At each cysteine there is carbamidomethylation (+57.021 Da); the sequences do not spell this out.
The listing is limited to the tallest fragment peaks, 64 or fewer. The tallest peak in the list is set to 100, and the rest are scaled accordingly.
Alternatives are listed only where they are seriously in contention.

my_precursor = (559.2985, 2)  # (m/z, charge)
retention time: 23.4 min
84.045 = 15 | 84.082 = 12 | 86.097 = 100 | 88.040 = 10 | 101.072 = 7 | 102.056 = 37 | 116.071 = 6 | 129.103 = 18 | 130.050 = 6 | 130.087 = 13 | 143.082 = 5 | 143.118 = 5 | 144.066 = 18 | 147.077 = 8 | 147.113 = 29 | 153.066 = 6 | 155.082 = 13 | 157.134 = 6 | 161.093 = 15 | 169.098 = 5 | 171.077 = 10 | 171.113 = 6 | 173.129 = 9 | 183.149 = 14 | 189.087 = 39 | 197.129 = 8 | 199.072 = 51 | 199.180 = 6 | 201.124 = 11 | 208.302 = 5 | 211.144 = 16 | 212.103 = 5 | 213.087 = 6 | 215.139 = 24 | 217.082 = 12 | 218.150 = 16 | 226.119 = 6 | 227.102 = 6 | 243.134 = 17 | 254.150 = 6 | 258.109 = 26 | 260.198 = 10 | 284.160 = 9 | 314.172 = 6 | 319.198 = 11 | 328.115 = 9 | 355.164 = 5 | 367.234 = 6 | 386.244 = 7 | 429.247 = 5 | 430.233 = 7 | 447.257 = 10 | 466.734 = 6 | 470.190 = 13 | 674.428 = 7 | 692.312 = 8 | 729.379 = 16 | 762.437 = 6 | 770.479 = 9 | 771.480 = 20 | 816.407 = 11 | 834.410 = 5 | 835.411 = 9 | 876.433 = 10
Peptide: TSLSPEQDIK - very strong
Mods: none; Formula: C47H80N12O19; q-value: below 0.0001; Source protein: HotDog ACOT-type domain-containing protein (ACOT9, A0ABI7VY20); Position in protein: 167-176; Taxon: Felis catus
Fragment matches:
84.045 = 15 imm E-H2O | 84.082 = 12 imm K-NH3 | 86.097 = 100 imm L/I | 88.040 = 10 imm D | 101.072 = 7 imm Q | 102.056 = 37 imm E | 116.071 = 6 n/a | 129.103 = 18 y1-H2O | 130.050 = 6 n/a | 130.087 = 13 y1-NH3 | 143.082 = 5 n/a | 143.118 = 5 n/a | 144.066 = 18 n/a | 147.077 = 8 n/a | 147.113 = 29 y1 | 153.066 = 6 n/a | 155.082 = 13 n/a | 157.134 = 6 n/a | 161.093 = 15 a2 | 169.098 = 5 n/a | 171.077 = 10 b2-H2O | 171.113 = 6 n/a | 173.129 = 9 n/a | 183.149 = 14 n/a | 189.087 = 39 b2 | 197.129 = 8 n/a | 199.072 = 51 n/a | 199.180 = 6 n/a | 201.124 = 11 n/a | 208.302 = 5 n/a | 211.144 = 16 n/a | 212.103 = 5 n/a | 213.087 = 6 n/a | 215.139 = 24 n/a | 217.082 = 12 n/a | 218.150 = 16 n/a | 226.119 = 6 n/a | 227.102 = 6 n/a | 243.134 = 17 n/a | 254.150 = 6 n/a | 258.109 = 26 n/a | 260.198 = 10 y2 | 284.160 = 9 b3-H2O | 314.172 = 6 n/a | 319.198 = 11 n/a | 328.115 = 9 n/a | 355.164 = 5 int(PEQ) | 367.234 = 6 n/a | 386.244 = 7 n/a | 429.247 = 5 n/a | 430.233 = 7 n/a | 447.257 = 10 n/a | 466.734 = 6 n/a | 470.190 = 13 int(PEQD) | 674.428 = 7 n/a | 692.312 = 8 n/a | 729.379 = 16 y6 | 762.437 = 6 n/a | 770.479 = 9 n/a | 771.480 = 20 n/a | 816.407 = 11 y7 | 834.410 = 5 n/a | 835.411 = 9 n/a | 876.433 = 10 n/a

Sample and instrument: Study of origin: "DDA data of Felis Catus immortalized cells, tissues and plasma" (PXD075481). In terms of species, the sample is from Felis catus. Sample conditions: material: brain tissue; health: healthy. Digestion protease: trypsin. Fragmentation was carried out by HCD, with Q Exactive HF as the instrument.